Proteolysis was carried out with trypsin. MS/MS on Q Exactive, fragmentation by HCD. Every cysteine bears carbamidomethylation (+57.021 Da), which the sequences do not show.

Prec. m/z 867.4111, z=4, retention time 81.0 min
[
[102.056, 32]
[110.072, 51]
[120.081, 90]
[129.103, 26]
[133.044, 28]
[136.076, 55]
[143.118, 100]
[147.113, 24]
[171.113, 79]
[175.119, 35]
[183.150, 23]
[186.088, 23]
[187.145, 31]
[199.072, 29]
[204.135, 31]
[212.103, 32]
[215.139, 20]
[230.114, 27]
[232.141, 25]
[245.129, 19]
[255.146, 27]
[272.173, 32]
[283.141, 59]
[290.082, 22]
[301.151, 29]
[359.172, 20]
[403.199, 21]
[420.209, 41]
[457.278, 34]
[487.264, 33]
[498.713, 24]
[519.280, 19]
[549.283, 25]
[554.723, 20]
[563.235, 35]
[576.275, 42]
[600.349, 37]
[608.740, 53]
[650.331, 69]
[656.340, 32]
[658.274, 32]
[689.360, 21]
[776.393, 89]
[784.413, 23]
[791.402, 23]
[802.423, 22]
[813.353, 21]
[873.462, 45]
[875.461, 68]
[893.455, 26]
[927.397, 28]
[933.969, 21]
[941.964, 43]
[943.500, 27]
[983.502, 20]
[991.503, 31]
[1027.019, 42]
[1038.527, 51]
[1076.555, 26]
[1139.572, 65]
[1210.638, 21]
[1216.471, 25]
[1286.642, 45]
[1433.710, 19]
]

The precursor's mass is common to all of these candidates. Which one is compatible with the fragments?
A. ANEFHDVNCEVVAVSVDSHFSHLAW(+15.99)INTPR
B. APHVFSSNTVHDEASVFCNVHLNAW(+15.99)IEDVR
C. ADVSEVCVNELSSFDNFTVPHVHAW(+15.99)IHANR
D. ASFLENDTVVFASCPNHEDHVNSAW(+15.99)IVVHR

It is A, ANEFHDVNCEVVAVSVDSHFSHLAW(+15.99)INTPR.

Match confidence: 90%
Ions assigned:
102.06,immonium E
110.07,immonium H
120.08,immonium F
133.04,immonium C(cam)
175.12,y1
186.09,b2
255.15,y2-17
272.17,y2
487.26,y4
600.35,y5
608.74,b10^2
658.27,b11^2
784.41,y6-18
791.40,y13^2
802.42,y6
813.35,b7
873.46,y7
927.40,b8
941.96,y16^2
991.50,y17^2
1027.02,y18^2
1076.56,y19^2
1210.64,y10
1216.47,b10